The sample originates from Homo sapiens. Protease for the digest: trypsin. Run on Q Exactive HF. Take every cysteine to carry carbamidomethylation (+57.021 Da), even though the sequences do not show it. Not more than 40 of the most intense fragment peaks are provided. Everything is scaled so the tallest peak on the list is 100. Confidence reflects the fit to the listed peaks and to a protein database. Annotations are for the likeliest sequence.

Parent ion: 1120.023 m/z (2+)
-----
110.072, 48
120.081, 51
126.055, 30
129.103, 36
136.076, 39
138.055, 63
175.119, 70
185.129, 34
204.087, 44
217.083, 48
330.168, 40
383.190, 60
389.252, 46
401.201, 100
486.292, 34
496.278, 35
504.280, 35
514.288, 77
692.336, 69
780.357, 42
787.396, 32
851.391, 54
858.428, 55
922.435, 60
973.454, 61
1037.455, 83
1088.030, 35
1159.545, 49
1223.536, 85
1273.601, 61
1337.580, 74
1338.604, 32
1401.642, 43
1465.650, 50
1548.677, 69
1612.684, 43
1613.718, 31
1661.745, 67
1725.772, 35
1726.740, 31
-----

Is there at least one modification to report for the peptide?
Yes, it is modified: oxidation on M7 and oxidation on M14.

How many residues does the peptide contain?
19 residues in total.

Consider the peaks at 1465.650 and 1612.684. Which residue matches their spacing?
A gap of 147.034 fits methionine (M) with oxidation, residue mass 147.035.

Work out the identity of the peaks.
* 175.119 = y1
* 389.252 = y3
* 504.280 = y4
* 780.357 = y6
* 851.391 = y7
* 922.435 = y8
* 1037.455 = y9
* 1223.536 = y10
* 1337.580 = y11
* 1465.650 = y12
* 1612.684 = y13
* 1725.772 = y14
* 185.129 = b2
* 401.201 = b4
* 514.288 = b5
* 787.396 = y7-CH4SO
* 858.428 = y8-CH4SO
* 973.454 = y9-CH4SO
* 1159.545 = y10-CH4SO
* 1401.642 = y12-CH4SO
* 1548.677 = y13-CH4SO
* 383.190 = b4-H2O
* 496.278 = b5-H2O
* 486.292 = a5
* 1088.030 = parent-CH4SO^2+
* 217.083 = int(SE)
* 330.168 = int(SEI)

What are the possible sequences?
- LASEILM[Oxidation]QNWDAAM[Oxidation]EDLTR | 0.99

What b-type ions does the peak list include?
b2, b4 and b5.

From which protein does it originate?
Eukaryotic translation initiation factor 3 subunit E (EIF3E, P60228), residues 173 to 191.

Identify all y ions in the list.
y1, y3, y4, y6, y7, y8, y9, y10, y11, y12, y13 and y14.